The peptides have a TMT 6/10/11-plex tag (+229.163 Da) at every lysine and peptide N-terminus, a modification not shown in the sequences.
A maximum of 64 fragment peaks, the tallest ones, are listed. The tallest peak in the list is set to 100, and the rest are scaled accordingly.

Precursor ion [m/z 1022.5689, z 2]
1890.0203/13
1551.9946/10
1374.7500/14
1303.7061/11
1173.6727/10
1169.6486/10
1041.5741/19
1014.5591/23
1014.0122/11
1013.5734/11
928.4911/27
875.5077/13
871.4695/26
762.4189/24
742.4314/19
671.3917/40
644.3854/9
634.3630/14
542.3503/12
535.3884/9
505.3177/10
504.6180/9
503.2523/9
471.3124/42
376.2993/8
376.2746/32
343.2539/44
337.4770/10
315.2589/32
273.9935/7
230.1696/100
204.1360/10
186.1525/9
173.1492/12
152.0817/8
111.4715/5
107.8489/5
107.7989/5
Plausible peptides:
- LQAEAEGLQIQEEK (99%)
Molecular formula: C83[13C]8H152N20[15N]2O30
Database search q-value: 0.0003
Measured neutral mass: 2043.123 Da
Residues whose order the peaks leave open: none
Interpreted peaks: 230.1696 [tag ion]; 315.2589 [a1]; 343.2539 [b1]; 376.2746 [y1]; 471.3124 [b2]; 505.3177 [y2]; 542.3503 [b3]; 634.3630 [y3]; 671.3917 [b4]; 742.4314 [b5]; 762.4189 [y4]; 871.4695 [b6]; 875.5077 [y5]; 928.4911 [b7]; 1013.5734 [precursor-H2O 2+]; 1041.5741 [b8]; 1169.6486 [b9]; 1173.6727 [y8]

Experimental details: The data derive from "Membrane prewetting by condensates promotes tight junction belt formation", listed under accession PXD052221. The biological material was derived from Canis lupus familiaris. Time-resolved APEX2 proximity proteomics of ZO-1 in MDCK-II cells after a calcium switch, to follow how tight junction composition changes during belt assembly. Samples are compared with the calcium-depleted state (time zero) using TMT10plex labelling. The sample: strain: MDCK-II. Proteolysis was carried out with trypsin. The mass spectrometer was Orbitrap Fusion Lumos.